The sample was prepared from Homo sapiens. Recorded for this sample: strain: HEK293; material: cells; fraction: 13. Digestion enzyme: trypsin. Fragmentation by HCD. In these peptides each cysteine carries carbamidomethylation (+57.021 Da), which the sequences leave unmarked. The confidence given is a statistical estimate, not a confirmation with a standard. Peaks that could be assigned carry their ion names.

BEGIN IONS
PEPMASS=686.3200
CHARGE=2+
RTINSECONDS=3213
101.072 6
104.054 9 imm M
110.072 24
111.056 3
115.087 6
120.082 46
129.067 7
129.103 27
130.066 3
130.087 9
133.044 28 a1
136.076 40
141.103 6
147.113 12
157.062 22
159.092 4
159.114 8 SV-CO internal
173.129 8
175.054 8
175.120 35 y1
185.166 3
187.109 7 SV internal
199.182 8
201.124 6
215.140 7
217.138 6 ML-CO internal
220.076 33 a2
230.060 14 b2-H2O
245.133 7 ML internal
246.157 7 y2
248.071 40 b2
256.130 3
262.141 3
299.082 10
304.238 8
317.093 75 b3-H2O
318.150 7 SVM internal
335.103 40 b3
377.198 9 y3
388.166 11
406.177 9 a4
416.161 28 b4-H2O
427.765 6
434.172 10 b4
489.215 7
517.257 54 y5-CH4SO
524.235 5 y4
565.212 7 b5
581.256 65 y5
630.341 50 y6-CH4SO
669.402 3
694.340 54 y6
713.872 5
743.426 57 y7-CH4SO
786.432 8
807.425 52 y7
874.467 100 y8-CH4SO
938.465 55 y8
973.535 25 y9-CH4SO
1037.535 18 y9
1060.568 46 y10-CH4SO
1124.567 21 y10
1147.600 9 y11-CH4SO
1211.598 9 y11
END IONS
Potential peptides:
  CSSVMLLGM(+15.99)MAR (90%)
  CSSVMLLGMM(+15.99)AR (5%)
Positional isomers that this scan does not fully resolve.
Mods: oxidation on M9; Molecular formula: C54H98N16O17S4; Calculated mass: 1370.6179 Da; Mass error: +5.5 ppm; Share of listed intensity explained: 76%; Bonds covered: 11 of 11; Protein match: Condensin complex subunit 1 (NCAPD2, Q15021); Taxon: Homo sapiens; Neutral mass: 1370.625 Da; Order taken from the database: none